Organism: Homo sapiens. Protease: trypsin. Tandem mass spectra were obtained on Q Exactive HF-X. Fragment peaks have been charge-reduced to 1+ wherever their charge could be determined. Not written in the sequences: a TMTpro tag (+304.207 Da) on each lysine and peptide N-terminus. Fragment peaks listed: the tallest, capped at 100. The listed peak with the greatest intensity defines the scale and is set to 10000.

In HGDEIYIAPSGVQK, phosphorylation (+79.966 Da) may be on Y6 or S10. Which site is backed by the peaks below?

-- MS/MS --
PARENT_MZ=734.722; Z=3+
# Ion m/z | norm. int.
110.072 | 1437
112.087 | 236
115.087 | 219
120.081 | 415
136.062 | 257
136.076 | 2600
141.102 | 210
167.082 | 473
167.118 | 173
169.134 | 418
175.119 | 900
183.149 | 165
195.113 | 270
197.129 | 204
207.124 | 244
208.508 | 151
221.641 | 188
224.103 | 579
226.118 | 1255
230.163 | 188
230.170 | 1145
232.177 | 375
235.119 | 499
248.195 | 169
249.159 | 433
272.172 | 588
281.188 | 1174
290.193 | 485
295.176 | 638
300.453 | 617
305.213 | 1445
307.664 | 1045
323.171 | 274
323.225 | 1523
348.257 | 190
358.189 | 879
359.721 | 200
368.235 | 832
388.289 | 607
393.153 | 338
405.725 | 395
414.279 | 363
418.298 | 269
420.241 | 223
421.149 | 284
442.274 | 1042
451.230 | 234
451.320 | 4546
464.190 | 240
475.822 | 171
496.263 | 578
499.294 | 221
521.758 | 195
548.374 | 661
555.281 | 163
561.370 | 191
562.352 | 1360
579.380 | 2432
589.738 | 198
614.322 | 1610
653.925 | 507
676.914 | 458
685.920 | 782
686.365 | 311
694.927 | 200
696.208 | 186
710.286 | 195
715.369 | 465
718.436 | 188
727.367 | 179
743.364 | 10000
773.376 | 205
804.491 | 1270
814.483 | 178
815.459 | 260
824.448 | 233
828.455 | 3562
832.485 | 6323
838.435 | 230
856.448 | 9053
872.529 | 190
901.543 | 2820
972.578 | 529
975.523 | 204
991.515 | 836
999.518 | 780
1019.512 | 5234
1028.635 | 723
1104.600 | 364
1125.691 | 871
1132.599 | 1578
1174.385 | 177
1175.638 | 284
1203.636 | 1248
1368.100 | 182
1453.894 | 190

The site turns out to be S10: HGDEIYIAPS(+79.97)GVQK. b(6) at 1019.512, b(7) at 1132.599 and b(8) at 1203.636 will fit S10 but will not fit Y6.

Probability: 99%
Assigned peaks: y(1) at 451.320 | y(2) at 579.380 | y(2) 2+ at 290.193 | y(4) 2+ at 368.235 | y(6) at 999.518 | b(1) at 442.274 | b(1) 2+ at 221.641 | b(2) at 499.294 | b(3) at 614.322 | b(3) 2+ at 307.664 | b(4) at 743.364 | b(5) at 856.448 | b(6) at 1019.512 | b(7) at 1132.599 | b(8) at 1203.636 | y(2)-H2O at 561.370 | y(2)-NH3 at 562.352 | y(4)-NH3 at 718.436 | y(4)-NH3 2+ at 359.721 | y(5)-H3PO4 at 804.491 | y(6)-H3PO4 at 901.543 | y(7)-H3PO4 at 972.578 | b(5)-H2O at 838.435 | a(1) at 414.279 | a(4) at 715.369 | a(5) at 828.455 | a(6) at 991.515 | a(7) at 1104.600 | a(8) at 1175.638 | int PS(+79.97)GV at 421.149 | imm. H at 110.072 | imm. Y at 136.076 | tag ion at 305.213